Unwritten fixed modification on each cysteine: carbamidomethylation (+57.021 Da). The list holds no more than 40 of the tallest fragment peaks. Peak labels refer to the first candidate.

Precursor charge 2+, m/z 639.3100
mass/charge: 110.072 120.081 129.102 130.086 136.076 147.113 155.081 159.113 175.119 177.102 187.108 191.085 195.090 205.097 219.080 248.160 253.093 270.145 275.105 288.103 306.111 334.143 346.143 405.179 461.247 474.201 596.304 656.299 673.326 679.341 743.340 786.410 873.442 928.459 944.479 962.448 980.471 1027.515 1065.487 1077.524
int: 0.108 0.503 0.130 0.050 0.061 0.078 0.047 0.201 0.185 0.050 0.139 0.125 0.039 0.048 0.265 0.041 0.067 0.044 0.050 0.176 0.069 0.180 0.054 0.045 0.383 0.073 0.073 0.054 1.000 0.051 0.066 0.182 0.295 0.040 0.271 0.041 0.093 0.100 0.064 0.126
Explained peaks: 175.119 is y1, 461.247 is y5, 673.326 is y7, 786.410 is y8, 873.442 is y9, 944.479 is y10, 187.108 is b2, 334.143 is b3, 405.179 is b4, 656.299 is y7-NH3, 1027.515 is y11-CH4SO, 270.145 is b3-CH4SO, 474.201 is b5-H2O, 159.113 is a2, 191.085 is M(ox)A-CO internal, 219.080 is M(ox)A internal, 288.103 is M(ox)AS-H2O internal, 306.111 is M(ox)AS internal
Interpretation: SVM(ox)ASIPDASGAR
Conf.: 99%
Alternative assignments: none found
PTMs: oxidation on M3
Calculated monoisotopic mass: 1276.6082 Da
Intensity explained: 67%
Bond coverage: 7 of 12
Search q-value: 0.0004
Order not fixed by the main ion series: S1-V2, P7-D8, A9-A12

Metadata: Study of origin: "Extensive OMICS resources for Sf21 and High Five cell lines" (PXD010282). The study's record names Spodoptera frugiperda and Trichoplusia ni. Sample conditions: strain: Sf21; material: cells; extract: tryptic peptides, high pH reversed-phase prefractionated; method: MaxQuant Andromeda peak list, HCD FTMS. The protease used was trypsin. Note that fragments of known charge are reported as if singly charged.